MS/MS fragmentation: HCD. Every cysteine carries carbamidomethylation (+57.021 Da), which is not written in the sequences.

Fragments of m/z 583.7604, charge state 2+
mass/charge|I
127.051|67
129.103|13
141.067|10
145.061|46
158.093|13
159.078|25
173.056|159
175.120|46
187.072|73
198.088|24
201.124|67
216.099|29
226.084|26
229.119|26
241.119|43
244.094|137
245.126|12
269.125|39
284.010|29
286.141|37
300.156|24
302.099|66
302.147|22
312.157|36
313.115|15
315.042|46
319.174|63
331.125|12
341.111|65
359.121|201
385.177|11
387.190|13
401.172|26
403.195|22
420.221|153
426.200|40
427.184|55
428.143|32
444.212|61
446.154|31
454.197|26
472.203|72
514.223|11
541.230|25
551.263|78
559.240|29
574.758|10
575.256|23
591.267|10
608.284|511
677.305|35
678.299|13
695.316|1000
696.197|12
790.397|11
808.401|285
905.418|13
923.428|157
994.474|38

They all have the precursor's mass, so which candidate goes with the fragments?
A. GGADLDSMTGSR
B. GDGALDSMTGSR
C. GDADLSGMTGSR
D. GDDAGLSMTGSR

GDADLSGMTGSR, choice C.

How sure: 0.99
Explained peaks: {"175.12": "y1+", "319.17": "y3+", "420.22": "y4+", "551.26": "y5+", "608.28": "y6+", "695.32": "y7+", "808.40": "y8+", "923.43": "y9+", "994.47": "y10+", "173.06": "b2+", "244.09": "b3+", "359.12": "b4+", "472.20": "b5+", "559.24": "b6+", "158.09": "y1-NH3+", "245.13": "y2-NH3+", "302.15": "y3-NH3+", "403.20": "y4-NH3+", "677.31": "y7-H2O+", "790.40": "y8-H2O+", "905.42": "y9-H2O+", "226.08": "b3-H2O+", "341.11": "b4-H2O+", "454.20": "b5-H2O+", "541.23": "b6-H2O+", "145.06": "a2+", "216.10": "a3+", "331.13": "a4+", "444.21": "a5+", "574.76": "parent-H2O++", "141.07": "int TG-H2O", "159.08": "int TG", "187.07": "int DA", "201.12": "int LS", "229.12": "int DL", "300.16": "int ADL", "302.10": "int DAD", "387.19": "int ADLS"}